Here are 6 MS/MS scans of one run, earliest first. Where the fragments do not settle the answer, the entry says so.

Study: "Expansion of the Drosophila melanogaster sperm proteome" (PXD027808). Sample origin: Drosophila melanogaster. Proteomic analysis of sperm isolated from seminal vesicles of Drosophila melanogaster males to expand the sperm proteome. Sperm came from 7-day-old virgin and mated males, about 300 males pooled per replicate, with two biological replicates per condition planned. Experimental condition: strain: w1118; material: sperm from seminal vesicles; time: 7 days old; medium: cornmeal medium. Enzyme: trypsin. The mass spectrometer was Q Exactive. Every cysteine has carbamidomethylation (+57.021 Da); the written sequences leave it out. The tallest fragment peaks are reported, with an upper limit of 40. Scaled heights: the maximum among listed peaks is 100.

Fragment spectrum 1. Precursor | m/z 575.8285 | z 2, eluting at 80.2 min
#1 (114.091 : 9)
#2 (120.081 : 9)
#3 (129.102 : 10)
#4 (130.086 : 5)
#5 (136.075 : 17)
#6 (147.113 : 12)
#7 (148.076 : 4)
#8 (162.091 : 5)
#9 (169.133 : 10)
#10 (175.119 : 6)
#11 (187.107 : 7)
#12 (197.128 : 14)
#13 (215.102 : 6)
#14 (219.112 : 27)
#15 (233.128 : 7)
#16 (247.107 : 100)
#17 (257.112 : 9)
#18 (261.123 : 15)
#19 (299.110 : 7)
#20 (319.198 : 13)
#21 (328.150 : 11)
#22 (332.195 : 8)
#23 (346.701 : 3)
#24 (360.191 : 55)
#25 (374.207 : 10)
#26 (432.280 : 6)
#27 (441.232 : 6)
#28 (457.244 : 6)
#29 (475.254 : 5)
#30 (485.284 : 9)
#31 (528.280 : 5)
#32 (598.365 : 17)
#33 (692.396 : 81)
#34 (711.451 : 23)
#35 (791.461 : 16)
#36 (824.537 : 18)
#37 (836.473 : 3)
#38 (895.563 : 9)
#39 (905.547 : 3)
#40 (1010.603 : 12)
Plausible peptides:
1. [Delta:H(2)C(2)]-YGLVPYLTAK	0.85
Intensity explained: 70% | Bonds covered: 6 of 9 | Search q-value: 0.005 | Measured neutral mass: 1149.642 Da
Matched peaks:
#1 (114.091 : 9) = ?
#2 (120.081 : 9) = ?
#3 (129.102 : 10) = y(1)-18
#4 (130.086 : 5) = y(1)-17
#5 (136.075 : 17) = immonium Y
#6 (147.113 : 12) = y(1)
#7 (148.076 : 4) = ?
#8 (162.091 : 5) = a(1)
#9 (169.133 : 10) = int(VP-28)
#10 (175.119 : 6) = ?
#11 (187.107 : 7) = ?
#12 (197.128 : 14) = int(VP)
#13 (215.102 : 6) = ?
#14 (219.112 : 27) = a(2)
#15 (233.128 : 7) = int(PY-28)
#16 (247.107 : 100) = b(2)
#17 (257.112 : 9) = ?
#18 (261.123 : 15) = int(PY)
#19 (299.110 : 7) = ?
#20 (319.198 : 13) = y(3)
#21 (328.150 : 11) = ?
#22 (332.195 : 8) = a(3)
#23 (346.701 : 3) = y(6)^2
#24 (360.191 : 55) = b(3)
#25 (374.207 : 10) = int(PYL)
#26 (432.280 : 6) = y(4)
#27 (441.232 : 6) = ?
#28 (457.244 : 6) = ?
#29 (475.254 : 5) = int(PYLT)
#30 (485.284 : 9) = ?
#31 (528.280 : 5) = ?
#32 (598.365 : 17) = ?
#33 (692.396 : 81) = y(6)
#34 (711.451 : 23) = ?
#35 (791.461 : 16) = y(7)
#36 (824.537 : 18) = ?
#37 (836.473 : 3) = ?
#38 (895.563 : 9) = ?
#39 (905.547 : 3) = ?
#40 (1010.603 : 12) = ?

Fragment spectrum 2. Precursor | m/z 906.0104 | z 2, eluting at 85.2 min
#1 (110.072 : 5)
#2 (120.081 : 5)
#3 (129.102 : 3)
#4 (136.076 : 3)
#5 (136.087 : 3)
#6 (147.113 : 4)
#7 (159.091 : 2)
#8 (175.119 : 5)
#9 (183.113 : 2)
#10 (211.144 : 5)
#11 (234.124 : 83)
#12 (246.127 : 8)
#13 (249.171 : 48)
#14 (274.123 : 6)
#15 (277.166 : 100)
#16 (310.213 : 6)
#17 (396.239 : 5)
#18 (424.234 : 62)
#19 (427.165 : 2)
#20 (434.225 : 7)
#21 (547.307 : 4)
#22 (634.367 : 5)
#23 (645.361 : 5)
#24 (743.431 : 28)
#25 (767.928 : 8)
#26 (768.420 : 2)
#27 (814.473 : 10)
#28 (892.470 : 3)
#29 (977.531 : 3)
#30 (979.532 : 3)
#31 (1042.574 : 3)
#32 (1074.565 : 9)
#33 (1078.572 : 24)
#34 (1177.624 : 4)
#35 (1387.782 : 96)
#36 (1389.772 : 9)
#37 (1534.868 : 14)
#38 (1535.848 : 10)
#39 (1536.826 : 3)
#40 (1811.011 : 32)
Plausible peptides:
1. [Delta:H(2)C(2)]-IHFPLVTYAPVISAEK	0.85
Intensity explained: 78% | Bonds covered: 11 of 15 | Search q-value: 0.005 | Measured neutral mass: 1810.006 Da
Matched peaks:
#1 (110.072 : 5) = immonium H
#2 (120.081 : 5) = immonium F
#3 (129.102 : 3) = y(1)-18
#4 (136.076 : 3) = immonium Y
#5 (136.087 : 3) = ?
#6 (147.113 : 4) = y(1)
#7 (159.091 : 2) = ?
#8 (175.119 : 5) = ?
#9 (183.113 : 2) = ?
#10 (211.144 : 5) = int(PL)
#11 (234.124 : 83) = ?
#12 (246.127 : 8) = ?
#13 (249.171 : 48) = a(2)
#14 (274.123 : 6) = ?
#15 (277.166 : 100) = b(2)
#16 (310.213 : 6) = int(PLV)
#17 (396.239 : 5) = a(3)
#18 (424.234 : 62) = b(3)
#19 (427.165 : 2) = ?
#20 (434.225 : 7) = y(4)
#21 (547.307 : 4) = y(5)
#22 (634.367 : 5) = b(5)
#23 (645.361 : 5) = int(PLVTYA)
#24 (743.431 : 28) = y(7)
#25 (767.928 : 8) = y(14)^2
#26 (768.420 : 2) = ?
#27 (814.473 : 10) = y(8)
#28 (892.470 : 3) = ?
#29 (977.531 : 3) = y(9)
#30 (979.532 : 3) = b(8)-18
#31 (1042.574 : 3) = ?
#32 (1074.565 : 9) = ?
#33 (1078.572 : 24) = y(10)
#34 (1177.624 : 4) = ?
#35 (1387.782 : 96) = y(13)
#36 (1389.772 : 9) = ?
#37 (1534.868 : 14) = y(14)
#38 (1535.848 : 10) = b(14)
#39 (1536.826 : 3) = ?
#40 (1811.011 : 32) = precursor

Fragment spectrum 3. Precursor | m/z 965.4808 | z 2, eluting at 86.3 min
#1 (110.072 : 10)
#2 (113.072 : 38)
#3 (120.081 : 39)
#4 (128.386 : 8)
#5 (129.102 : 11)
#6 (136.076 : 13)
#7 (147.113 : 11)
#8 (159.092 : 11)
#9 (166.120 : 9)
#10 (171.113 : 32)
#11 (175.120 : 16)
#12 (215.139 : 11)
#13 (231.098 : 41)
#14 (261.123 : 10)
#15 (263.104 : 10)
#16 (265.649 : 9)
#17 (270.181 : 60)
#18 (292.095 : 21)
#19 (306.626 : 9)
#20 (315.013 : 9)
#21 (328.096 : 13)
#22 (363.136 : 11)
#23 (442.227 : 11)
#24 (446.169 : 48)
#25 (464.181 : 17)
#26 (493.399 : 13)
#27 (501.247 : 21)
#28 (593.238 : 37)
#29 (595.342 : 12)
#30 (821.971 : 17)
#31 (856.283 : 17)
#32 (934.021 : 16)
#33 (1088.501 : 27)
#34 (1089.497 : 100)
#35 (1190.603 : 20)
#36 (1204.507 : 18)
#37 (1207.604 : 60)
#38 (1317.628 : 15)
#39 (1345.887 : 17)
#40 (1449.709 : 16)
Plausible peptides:
1. AVVITELDPFTQN[Deamidated]YYR	0.80
Measured neutral mass: 1928.947 Da
Matched peaks:
#1 (110.072 : 10) = ?
#2 (113.072 : 38) = ?
#3 (120.081 : 39) = immonium F
#4 (128.386 : 8) = ?
#5 (129.102 : 11) = ?
#6 (136.076 : 13) = immonium Y
#7 (147.113 : 11) = ?
#8 (159.092 : 11) = ?
#9 (166.120 : 9) = ?
#10 (171.113 : 32) = b(2)
#11 (175.120 : 16) = y(1)
#12 (215.139 : 11) = ?
#13 (231.098 : 41) = ?
#14 (261.123 : 10) = ?
#15 (263.104 : 10) = ?
#16 (265.649 : 9) = ?
#17 (270.181 : 60) = b(3)
#18 (292.095 : 21) = ?
#19 (306.626 : 9) = ?
#20 (315.013 : 9) = ?
#21 (328.096 : 13) = ?
#22 (363.136 : 11) = ?
#23 (442.227 : 11) = ?
#24 (446.169 : 48) = ?
#25 (464.181 : 17) = ?
#26 (493.399 : 13) = ?
#27 (501.247 : 21) = y(3)
#28 (593.238 : 37) = ?
#29 (595.342 : 12) = b(6)-18
#30 (821.971 : 17) = ?
#31 (856.283 : 17) = ?
#32 (934.021 : 16) = ?
#33 (1088.501 : 27) = ?
#34 (1089.497 : 100) = y(8)
#35 (1190.603 : 20) = ?
#36 (1204.507 : 18) = y(9)
#37 (1207.604 : 60) = ?
#38 (1317.628 : 15) = y(10)
#39 (1345.887 : 17) = ?
#40 (1449.709 : 16) = ?

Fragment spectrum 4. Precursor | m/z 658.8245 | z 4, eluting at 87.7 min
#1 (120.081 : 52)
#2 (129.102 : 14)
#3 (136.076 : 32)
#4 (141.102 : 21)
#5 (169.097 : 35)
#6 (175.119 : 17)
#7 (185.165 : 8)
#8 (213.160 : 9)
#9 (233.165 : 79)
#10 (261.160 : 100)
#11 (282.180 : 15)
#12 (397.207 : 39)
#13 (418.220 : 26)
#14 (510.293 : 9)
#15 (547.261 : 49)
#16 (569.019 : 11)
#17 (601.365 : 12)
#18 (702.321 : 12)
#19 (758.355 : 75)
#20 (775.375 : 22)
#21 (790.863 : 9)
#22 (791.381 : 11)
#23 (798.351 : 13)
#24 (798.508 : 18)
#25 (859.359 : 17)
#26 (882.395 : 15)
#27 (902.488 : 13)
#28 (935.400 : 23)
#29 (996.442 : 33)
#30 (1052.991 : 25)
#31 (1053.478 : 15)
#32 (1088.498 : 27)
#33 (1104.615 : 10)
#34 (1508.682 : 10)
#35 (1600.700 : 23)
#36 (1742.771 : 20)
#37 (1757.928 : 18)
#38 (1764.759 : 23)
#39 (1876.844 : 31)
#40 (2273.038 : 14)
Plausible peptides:
1. IFVPAIDLYATKDEVCDIEGWR + a sodium ion in place of a proton (+21.982 Da) (site open)	0.90
Measured neutral mass: 2631.269 Da
Matched peaks:
#1 (120.081 : 52) = immonium F
#2 (129.102 : 14) = ?
#3 (136.076 : 32) = immonium Y
#4 (141.102 : 21) = int(PA-28)
#5 (169.097 : 35) = int(PA)
#6 (175.119 : 17) = y(1)
#7 (185.165 : 8) = ?
#8 (213.160 : 9) = ?
#9 (233.165 : 79) = a(2)
#10 (261.160 : 100) = b(2)
#11 (282.180 : 15) = int(PAI)
#12 (397.207 : 39) = int(PAID)
#13 (418.220 : 26) = y(3)
#14 (510.293 : 9) = int(PAIDL)
#15 (547.261 : 49) = y(4)
#16 (569.019 : 11) = y(19)^4
#17 (601.365 : 12) = ?
#18 (702.321 : 12) = y(17)^3
#19 (758.355 : 75) = y(19)^3
#20 (775.375 : 22) = y(6)
#21 (790.863 : 9) = ?
#22 (791.381 : 11) = y(20)^3
#23 (798.351 : 13) = ?
#24 (798.508 : 18) = ?
#25 (859.359 : 17) = ?
#26 (882.395 : 15) = y(14)^2
#27 (902.488 : 13) = ?
#28 (935.400 : 23) = y(7)
#29 (996.442 : 33) = y(16)^2
#30 (1052.991 : 25) = y(17)^2
#31 (1053.478 : 15) = ?
#32 (1088.498 : 27) = y(18)^2
#33 (1104.615 : 10) = ?
#34 (1508.682 : 10) = ?
#35 (1600.700 : 23) = y(13)
#36 (1742.771 : 20) = ?
#37 (1757.928 : 18) = ?
#38 (1764.759 : 23) = ?
#39 (1876.844 : 31) = y(15)
#40 (2273.038 : 14) = y(19)

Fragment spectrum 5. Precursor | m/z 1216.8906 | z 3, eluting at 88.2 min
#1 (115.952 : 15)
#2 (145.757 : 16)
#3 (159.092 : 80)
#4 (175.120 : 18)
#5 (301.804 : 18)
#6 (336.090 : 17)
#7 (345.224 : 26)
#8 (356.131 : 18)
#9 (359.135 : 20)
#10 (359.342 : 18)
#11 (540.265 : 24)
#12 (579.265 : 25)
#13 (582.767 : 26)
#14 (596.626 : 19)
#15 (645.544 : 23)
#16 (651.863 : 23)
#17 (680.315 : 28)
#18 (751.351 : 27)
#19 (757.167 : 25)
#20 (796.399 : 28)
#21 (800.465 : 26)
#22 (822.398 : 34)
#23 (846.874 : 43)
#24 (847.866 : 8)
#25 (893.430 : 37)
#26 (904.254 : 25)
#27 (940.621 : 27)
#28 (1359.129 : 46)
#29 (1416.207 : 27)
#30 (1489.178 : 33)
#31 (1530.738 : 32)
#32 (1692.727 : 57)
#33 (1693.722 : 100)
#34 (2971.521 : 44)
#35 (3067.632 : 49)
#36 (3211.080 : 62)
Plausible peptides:
1. GDWENAFITLVRPDQVDPEGGCGELAAATSSETR	0.60
Measured neutral mass: 3647.650 Da
Matched peaks:
#1 (115.952 : 15) = ?
#2 (145.757 : 16) = ?
#3 (159.092 : 80) = immonium W
#4 (175.120 : 18) = y(1)
#5 (301.804 : 18) = ?
#6 (336.090 : 17) = ?
#7 (345.224 : 26) = ?
#8 (356.131 : 18) = ?
#9 (359.135 : 20) = b(3)
#10 (359.342 : 18) = ?
#11 (540.265 : 24) = ?
#12 (579.265 : 25) = y(5)
#13 (582.767 : 26) = ?
#14 (596.626 : 19) = ?
#15 (645.544 : 23) = ?
#16 (651.863 : 23) = ?
#17 (680.315 : 28) = y(6)
#18 (751.351 : 27) = y(7)
#19 (757.167 : 25) = ?
#20 (796.399 : 28) = ?
#21 (800.465 : 26) = ?
#22 (822.398 : 34) = y(8)
#23 (846.874 : 43) = y(17)^2
#24 (847.866 : 8) = ?
#25 (893.430 : 37) = y(9)
#26 (904.254 : 25) = ?
#27 (940.621 : 27) = ?
#28 (1359.129 : 46) = ?
#29 (1416.207 : 27) = ?
#30 (1489.178 : 33) = ?
#31 (1530.738 : 32) = ?
#32 (1692.727 : 57) = y(17)
#33 (1693.722 : 100) = y(17) 13C
#34 (2971.521 : 44) = ?
#35 (3067.632 : 49) = ?
#36 (3211.080 : 62) = ?

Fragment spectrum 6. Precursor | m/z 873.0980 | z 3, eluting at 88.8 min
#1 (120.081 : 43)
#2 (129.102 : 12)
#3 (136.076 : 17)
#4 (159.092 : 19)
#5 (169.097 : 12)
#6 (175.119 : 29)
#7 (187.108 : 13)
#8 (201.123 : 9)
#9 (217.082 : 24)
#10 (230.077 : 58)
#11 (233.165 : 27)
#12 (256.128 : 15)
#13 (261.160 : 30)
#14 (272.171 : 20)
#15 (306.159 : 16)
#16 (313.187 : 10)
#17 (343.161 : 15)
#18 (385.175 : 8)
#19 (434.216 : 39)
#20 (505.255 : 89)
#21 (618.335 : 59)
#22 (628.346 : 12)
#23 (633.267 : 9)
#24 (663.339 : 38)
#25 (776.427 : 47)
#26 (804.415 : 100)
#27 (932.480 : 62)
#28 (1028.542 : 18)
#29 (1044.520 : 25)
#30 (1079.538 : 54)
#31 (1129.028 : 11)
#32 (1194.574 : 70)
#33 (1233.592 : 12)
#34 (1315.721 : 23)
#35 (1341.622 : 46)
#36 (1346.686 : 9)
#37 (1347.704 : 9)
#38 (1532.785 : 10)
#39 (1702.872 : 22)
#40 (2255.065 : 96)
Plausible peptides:
1. DNLWN[Deamidated]AQAGIWLDYDLVNNKPR with an M+1 precursor	0.75
2. DNLWNAQ[Deamidated]AGIWLDYDLVNNKPR with an M+1 precursor	0.15
Measured neutral mass: 2616.272 Da (M+1 peak)
Matched peaks for the leading candidate:
#1 (120.081 : 43) = ?
#2 (129.102 : 12) = ?
#3 (136.076 : 17) = immonium Y
#4 (159.092 : 19) = immonium W
#5 (169.097 : 12) = ?
#6 (175.119 : 29) = y(1)
#7 (187.108 : 13) = ?
#8 (201.123 : 9) = ?
#9 (217.082 : 24) = ?
#10 (230.077 : 58) = b(2)
#11 (233.165 : 27) = ?
#12 (256.128 : 15) = ?
#13 (261.160 : 30) = ?
#14 (272.171 : 20) = y(2)
#15 (306.159 : 16) = ?
#16 (313.187 : 10) = ?
#17 (343.161 : 15) = b(3)
#18 (385.175 : 8) = ?
#19 (434.216 : 39) = ?
#20 (505.255 : 89) = ?
#21 (618.335 : 59) = ?
#22 (628.346 : 12) = y(5)
#23 (633.267 : 9) = ?
#24 (663.339 : 38) = ?
#25 (776.427 : 47) = ?
#26 (804.415 : 100) = ?
#27 (932.480 : 62) = ?
#28 (1028.542 : 18) = ?
#29 (1044.520 : 25) = y(18)^2
#30 (1079.538 : 54) = ?
#31 (1129.028 : 11) = ?
#32 (1194.574 : 70) = ?
#33 (1233.592 : 12) = ?
#34 (1315.721 : 23) = ?
#35 (1341.622 : 46) = ?
#36 (1346.686 : 9) = ?
#37 (1347.704 : 9) = ?
#38 (1532.785 : 10) = y(12)
#39 (1702.872 : 22) = ?
#40 (2255.065 : 96) = ?